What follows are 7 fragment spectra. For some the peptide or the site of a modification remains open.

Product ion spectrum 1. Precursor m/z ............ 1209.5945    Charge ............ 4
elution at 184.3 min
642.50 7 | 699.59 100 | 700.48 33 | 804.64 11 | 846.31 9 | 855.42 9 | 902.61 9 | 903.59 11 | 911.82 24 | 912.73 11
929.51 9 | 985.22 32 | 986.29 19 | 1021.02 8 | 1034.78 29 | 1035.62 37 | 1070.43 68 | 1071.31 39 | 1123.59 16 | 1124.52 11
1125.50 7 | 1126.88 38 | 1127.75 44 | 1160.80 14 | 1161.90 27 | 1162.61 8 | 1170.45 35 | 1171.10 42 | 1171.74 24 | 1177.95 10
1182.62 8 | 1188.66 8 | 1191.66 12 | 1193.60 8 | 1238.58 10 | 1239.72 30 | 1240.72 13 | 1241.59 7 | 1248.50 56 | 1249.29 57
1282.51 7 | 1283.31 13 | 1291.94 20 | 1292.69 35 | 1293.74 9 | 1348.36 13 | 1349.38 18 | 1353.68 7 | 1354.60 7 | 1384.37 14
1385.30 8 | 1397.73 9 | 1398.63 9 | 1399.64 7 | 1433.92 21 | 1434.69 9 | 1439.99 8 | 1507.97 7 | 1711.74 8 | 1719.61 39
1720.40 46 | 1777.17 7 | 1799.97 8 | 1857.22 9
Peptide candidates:
* (tmt)-SSDC(cam)MK(tmt)DDPITLFVALSPQGTAQGELFLDDGHTFNYQTR as its M+2 isotope | 55%
* (tmt)-SSDC(cam)MK(tmt)DDPITLFVALSPQ(deam)GTAQGELFLDDGHTFNYQTR as its M+1 isotope | 25%
* something unlisted | 20%
Annotation under the best match:
699.59 → b8++
804.64 → b10++
911.82 → b12++
929.51 → y7
985.22 → b13++
1021.02 → y17++
1034.78 → b14++
1070.43 → b15++ or y29-H2O+++
1123.59 → y9
1124.52 → y9 M+1
1126.88 → b16++
1170.45 → b17++
1238.58 → y10
1248.50 → y22++
1291.94 → y23++
1348.36 → y24++
1353.68 → y11
1354.60 → y11 M+1
1397.73 → b8
1398.63 → b8 M+1

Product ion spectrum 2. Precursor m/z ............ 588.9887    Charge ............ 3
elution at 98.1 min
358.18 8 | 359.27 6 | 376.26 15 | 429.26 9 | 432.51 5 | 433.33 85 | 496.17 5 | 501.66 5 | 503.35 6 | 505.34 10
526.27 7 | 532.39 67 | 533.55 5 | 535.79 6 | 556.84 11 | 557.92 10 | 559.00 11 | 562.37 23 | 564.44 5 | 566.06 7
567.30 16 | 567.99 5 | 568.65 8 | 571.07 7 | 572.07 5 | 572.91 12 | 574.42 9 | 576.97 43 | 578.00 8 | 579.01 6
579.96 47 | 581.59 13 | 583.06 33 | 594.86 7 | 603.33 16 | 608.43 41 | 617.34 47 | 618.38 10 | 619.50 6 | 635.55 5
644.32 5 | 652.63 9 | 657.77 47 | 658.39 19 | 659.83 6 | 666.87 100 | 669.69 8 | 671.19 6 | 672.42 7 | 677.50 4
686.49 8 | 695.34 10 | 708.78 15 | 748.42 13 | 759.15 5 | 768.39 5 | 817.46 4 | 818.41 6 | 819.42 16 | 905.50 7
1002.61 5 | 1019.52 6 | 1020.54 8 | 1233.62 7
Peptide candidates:
* FDHILYTGNTAVGK(tmt) | 60%
* something unlisted | 40%
Annotation:
358.18 → y1-H2O
376.26 → y1
429.26 → y7-H2O++
433.33 → y2
532.39 → y3
533.55 → y3 M+1
572.91 → b10-H2O++
581.59 → b10++
583.06 → p-H2O+++
603.33 → y4
608.43 → b11-H2O++ or b5-H2O
617.34 → b11++
657.77 → b12-H2O++
666.87 → b12++
695.34 → b13++
818.41 → y6
1233.62 → b11

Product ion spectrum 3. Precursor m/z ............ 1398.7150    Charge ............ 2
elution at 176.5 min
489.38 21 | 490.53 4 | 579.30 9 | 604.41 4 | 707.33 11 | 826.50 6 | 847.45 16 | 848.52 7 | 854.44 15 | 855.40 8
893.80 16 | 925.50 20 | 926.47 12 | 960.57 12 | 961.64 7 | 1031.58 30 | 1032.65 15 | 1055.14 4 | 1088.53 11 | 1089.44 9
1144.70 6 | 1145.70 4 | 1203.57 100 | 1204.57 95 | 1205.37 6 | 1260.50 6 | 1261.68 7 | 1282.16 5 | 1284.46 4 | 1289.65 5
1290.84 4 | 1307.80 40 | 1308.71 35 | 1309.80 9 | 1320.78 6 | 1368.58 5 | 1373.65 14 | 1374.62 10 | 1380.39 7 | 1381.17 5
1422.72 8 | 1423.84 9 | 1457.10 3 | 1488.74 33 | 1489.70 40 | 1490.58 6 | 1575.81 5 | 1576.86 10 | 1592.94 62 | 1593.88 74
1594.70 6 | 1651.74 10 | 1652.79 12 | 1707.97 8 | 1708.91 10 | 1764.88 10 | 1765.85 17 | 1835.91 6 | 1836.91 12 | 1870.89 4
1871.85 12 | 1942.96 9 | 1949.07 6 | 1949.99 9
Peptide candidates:
* (tmt)-GYEQFAYDGLDYIALNEDLK(tmt) as its M+1 isotope | 99%
Annotation:
489.38 → y2
490.53 → y2 M+1
579.30 → b3
604.41 → y3
707.33 → b4
826.50 → a5
847.45 → y5
848.52 → y5 M+1
854.44 → b5
855.40 → b5 M+1
925.50 → b6
926.47 → b6 M+1
960.57 → y6
961.64 → y6 M+1
1031.58 → y7
1032.65 → y7 M+1
1088.53 → b7
1089.44 → b7 M+1
1144.70 → y8
1145.70 → y8 M+1
1203.57 → b8
1204.57 → b8 M+1
1260.50 → b9
1289.65 → y9-H2O
1290.84 → y9-H2O M+1
1307.80 → y9
1308.71 → y9 M+1
1373.65 → b10
1374.62 → b10 M+1
1422.72 → y10
1488.74 → b11
1575.81 → y12-NH3
1592.94 → y12
1593.88 → y12 M+1
1651.74 → b12
1652.79 → b12 M+1
1707.97 → y13
1708.91 → y13 M+1
1764.88 → b13
1835.91 → b14
1870.89 → y14
1949.07 → b15
1949.99 → b15 M+1

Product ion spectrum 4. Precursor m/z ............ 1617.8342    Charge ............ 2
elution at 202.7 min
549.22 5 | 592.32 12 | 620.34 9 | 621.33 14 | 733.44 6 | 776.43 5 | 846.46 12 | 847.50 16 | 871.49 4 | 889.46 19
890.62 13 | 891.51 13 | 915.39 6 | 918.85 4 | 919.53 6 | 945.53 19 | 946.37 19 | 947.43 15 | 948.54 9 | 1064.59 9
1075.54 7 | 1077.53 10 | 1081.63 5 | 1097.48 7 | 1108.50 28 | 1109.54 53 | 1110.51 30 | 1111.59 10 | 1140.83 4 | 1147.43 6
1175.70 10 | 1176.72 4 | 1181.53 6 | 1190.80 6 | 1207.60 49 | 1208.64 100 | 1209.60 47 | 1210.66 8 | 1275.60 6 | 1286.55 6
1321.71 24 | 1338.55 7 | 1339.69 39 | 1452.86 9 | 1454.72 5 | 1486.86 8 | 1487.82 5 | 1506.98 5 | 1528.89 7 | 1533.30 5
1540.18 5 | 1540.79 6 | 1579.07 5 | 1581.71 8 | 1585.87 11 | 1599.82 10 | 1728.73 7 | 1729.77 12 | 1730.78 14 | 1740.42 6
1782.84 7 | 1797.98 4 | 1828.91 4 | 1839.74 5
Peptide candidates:
* (tmt)-DQFPEVYVPTVFENYVADIEVDGK(tmt) as its M+3 isotope | 55%
* (tmt)-DQFPEVYVPTVFEN(deam)YVADIEVDGK(tmt) as its M+2 isotope | 35%
Annotation under the best match:
592.32 → a3
620.34 → b3
776.43 → y5
846.46 → b5
871.49 → y6-H2O
889.46 → y6
890.62 → y6 M+1
945.53 → b6
1075.54 → y8
1108.50 → b7
1207.60 → b8
1286.55 → b9-H2O
1486.86 → b11-H2O

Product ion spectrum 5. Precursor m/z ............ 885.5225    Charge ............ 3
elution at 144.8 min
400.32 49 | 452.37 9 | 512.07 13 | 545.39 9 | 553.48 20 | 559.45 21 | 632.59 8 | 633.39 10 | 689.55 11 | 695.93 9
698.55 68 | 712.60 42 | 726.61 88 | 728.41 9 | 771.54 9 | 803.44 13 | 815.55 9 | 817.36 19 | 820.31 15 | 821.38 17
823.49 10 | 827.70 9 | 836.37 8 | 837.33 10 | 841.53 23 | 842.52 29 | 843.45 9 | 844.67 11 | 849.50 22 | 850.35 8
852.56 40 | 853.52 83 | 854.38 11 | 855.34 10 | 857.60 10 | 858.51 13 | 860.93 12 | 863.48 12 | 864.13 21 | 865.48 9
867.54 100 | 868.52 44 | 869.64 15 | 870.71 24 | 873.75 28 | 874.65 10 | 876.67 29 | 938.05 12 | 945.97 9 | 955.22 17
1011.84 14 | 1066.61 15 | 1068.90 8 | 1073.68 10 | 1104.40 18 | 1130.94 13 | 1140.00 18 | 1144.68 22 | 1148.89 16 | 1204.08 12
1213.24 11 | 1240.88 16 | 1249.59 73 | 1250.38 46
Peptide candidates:
* (tmt)-HGVQELEIELQSQLSK(tmt)K(tmt) as its M+1 isotope | 55%
* something unlisted | 45%
Annotation:
512.07 → b7++
689.55 → b10++
860.93 → b13++
1140.00 → b16++
1148.89 → y6

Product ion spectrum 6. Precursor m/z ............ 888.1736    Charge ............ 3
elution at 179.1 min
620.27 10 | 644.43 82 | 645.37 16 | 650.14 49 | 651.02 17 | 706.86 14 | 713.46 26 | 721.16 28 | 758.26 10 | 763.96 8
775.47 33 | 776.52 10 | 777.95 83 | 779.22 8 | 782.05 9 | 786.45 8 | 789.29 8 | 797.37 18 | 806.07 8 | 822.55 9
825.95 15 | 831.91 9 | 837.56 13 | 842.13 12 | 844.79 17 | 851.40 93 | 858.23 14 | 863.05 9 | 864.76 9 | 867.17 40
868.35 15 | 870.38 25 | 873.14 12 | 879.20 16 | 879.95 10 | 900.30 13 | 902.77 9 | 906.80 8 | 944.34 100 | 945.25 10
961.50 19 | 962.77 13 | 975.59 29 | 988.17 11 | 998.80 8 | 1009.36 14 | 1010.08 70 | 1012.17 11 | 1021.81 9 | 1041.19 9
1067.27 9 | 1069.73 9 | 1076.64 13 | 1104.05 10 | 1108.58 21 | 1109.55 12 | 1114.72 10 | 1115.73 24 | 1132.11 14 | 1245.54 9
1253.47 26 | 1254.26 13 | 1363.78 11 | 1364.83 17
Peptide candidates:
* (tmt)-GLPTDK(tmt)IDAALFWMPNGK(tmt) as its M+1 isotope | 95%
Annotation:
644.43 → y4
645.37 → y4 M+1
650.14 → b8++
713.46 → b5
721.16 → b10++
775.47 → y5
776.52 → y5 M+1
777.95 → b11++
842.13 → b12-H2O++
851.40 → b12++
944.34 → b13++
961.50 → y6
1108.58 → y7
1109.55 → y7 M+1
1132.11 → y16++
1363.78 → y10

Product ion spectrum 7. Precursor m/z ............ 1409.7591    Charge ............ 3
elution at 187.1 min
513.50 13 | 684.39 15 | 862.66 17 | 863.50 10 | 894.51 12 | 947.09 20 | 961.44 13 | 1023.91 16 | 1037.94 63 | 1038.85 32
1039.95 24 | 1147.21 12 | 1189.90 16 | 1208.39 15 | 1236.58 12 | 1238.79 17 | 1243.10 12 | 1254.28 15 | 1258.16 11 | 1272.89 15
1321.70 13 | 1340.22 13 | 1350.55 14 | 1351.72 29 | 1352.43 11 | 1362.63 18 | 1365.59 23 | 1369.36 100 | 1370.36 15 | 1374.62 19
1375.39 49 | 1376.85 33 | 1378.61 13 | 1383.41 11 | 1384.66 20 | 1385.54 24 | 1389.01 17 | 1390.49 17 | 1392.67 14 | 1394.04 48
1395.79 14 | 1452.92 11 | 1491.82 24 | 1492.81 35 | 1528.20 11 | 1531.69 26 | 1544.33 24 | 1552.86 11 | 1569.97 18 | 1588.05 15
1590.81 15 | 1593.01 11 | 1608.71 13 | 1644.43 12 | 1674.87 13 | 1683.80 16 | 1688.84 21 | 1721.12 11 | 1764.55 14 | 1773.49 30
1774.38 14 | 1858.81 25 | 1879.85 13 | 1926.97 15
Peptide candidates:
* (tmt)-GLLGNPIC(cam)SPEYWK(tmt)PSTFGGDVGFNLVNTASLK(tmt) as its M+1 isotope | 90%
Annotation:
513.50 → b3
684.39 → b5
862.66 → y6
863.50 → y6 M+1
894.51 → b7
961.44 → y7
1037.94 → b14++
1238.79 → b10
1392.67 → y11
1491.82 → y12
1721.12 → y15

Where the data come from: The sample was sourced from Mus musculus. Sample details: strain: NIH3T3; material: cell lysate; extract: biotinylated 20(S)-hydroxycholesterol probe pulldown; method: TMT6plex labelling, real-time search. For digestion, trypsin was used. The experiment used CID for fragmentation. Fragments were measured at unit resolution, so match them within 0.5 m/z.